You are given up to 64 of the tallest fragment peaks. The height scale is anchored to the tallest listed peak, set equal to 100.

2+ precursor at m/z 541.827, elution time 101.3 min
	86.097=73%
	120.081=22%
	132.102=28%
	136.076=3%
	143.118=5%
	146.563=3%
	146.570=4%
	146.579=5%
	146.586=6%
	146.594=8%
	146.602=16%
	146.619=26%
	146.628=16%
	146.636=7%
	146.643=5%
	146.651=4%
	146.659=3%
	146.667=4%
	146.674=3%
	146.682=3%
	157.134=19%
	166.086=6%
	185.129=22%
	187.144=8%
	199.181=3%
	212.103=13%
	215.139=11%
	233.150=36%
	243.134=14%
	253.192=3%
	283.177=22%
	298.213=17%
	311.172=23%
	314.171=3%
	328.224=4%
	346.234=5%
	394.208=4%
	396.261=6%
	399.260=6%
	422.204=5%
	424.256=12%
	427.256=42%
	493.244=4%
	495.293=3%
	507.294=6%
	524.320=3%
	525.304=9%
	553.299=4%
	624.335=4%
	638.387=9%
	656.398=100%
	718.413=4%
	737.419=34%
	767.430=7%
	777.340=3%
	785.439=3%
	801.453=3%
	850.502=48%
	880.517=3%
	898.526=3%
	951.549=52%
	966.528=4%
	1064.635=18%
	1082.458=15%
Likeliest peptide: ALLEPGGVLTI
Chance of being right: 99%
PTMs: none | Chemical formula: C50H87N11O15 | Theoretical neutral mass: 1081.6383 Da | Explained intensity: 68% | Backbone bonds with an ion: 6 of 10 | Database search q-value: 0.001 | Source protein: Midasin (MDN1, Q9NU22) | Taxon: Homo sapiens | Neutral mass: 1081.639 Da | Residues the ladder does not order: A1-L2, P5-V8
Matched peaks: 86.097 = imm(L/I); 132.102 = y1; 157.134 = a2; 185.129 = b2; 212.103 = int PGG; 215.139 = y2-H2O; 233.150 = y2; 243.134 = int LE; 298.213 = b3; 311.172 = int PGGV; 328.224 = y3-H2O; 346.234 = y3; 399.260 = a4; 424.256 = int PGGVL; 427.256 = b4; 525.304 = int PGGVLT; 638.387 = y7-H2O; 656.398 = y7; 737.419 = b8; 767.430 = y8-H2O; 785.439 = y8; 850.502 = b9; 880.517 = y9-H2O; 898.526 = y9; 951.549 = b10

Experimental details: organism=Homo sapiens. The spectra come from peptides that were not subjected to protease digestion. Instrument: Orbitrap Fusion.